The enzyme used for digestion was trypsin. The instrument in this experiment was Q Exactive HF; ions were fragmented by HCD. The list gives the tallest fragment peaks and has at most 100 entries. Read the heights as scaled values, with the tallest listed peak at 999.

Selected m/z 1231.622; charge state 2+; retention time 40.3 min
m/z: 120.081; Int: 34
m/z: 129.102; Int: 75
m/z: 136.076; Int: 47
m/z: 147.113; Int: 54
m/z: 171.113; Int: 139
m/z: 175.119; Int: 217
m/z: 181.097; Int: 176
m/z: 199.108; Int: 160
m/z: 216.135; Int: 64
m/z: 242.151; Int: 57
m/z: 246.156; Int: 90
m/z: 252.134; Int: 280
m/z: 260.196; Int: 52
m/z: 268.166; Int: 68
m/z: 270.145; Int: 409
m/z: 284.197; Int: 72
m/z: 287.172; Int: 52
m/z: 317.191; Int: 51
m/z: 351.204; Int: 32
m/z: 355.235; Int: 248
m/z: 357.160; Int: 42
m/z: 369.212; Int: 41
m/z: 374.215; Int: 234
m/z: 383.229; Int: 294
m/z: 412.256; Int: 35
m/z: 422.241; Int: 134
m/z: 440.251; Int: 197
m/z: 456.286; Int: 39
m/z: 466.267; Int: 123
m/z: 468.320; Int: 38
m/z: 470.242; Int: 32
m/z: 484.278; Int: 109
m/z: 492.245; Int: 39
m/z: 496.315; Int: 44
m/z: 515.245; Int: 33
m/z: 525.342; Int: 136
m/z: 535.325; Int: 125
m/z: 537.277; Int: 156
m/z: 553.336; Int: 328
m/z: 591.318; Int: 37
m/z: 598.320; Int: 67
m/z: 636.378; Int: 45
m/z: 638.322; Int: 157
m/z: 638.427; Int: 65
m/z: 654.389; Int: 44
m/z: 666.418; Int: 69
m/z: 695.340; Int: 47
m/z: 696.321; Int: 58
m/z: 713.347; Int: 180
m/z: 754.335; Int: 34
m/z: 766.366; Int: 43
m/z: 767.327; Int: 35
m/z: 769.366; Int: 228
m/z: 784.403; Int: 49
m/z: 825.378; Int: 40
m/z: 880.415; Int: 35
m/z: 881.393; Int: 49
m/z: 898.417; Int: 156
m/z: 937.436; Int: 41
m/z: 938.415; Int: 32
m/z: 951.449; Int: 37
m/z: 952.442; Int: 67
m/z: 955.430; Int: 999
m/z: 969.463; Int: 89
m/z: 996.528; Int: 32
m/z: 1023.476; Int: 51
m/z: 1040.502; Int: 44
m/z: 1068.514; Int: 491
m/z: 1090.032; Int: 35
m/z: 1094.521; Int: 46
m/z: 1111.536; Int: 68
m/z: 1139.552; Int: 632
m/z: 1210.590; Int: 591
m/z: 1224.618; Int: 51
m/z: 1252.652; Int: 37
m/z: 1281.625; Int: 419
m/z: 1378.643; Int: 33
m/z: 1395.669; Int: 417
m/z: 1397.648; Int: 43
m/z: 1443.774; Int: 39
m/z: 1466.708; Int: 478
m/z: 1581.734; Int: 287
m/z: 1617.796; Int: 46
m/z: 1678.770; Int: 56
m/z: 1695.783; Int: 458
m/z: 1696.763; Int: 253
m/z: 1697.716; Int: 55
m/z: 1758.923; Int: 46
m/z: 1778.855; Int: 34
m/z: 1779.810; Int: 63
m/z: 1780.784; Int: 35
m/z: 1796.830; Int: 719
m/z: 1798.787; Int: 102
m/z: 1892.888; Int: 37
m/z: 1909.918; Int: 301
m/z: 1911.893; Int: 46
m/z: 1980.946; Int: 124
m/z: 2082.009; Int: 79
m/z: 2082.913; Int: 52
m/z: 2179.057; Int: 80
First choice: LGIPTALTNDANAAAIGEMTYGAAR [0.99]
Chemical formula: C105H172N30O36S; Calculated mass: 2461.2271 Da
Ions assigned: 175.119 (y1) | 246.156 (y2) | 317.191 (y3) | 374.215 (y4) | 537.277 (y5) | 638.322 (y6) | 769.366 (y7) | 898.417 (y8) | 955.430 (y9) | 1068.514 (y10) | 1139.552 (y11) | 1210.590 (y12) | 1281.625 (y13) | 1395.669 (y14) | 1466.708 (y15) | 1581.734 (y16) | 1695.783 (y17) | 1796.830 (y18) | 1909.918 (y19) | 1980.946 (y20) | 2082.009 (y21) | 2179.057 (y22) | 1090.032 (y22++) | 171.113 (b2) | 284.197 (b3) | 553.336 (b6) | 666.418 (b7) | 996.528 (b10) | 1252.652 (b13) | 1378.643 (y14-NH3) | 1779.810 (y18-NH3) | 1892.888 (y19-NH3) | 535.325 (b6-H2O) | 525.342 (a6) | 638.427 (a7) | 181.097 (internal PT-H2O) | 199.108 (internal PT) | 242.151 (internal AIG) | 252.134 (internal PTA-H2O) | 268.166 (internal GIP) | 270.145 (internal PTA) | 369.212 (internal GIPT) | 383.229 (internal IPTA) | 484.278 (internal PTALT) | 598.320 (internal PTALTN) | 136.076 (Y immonium)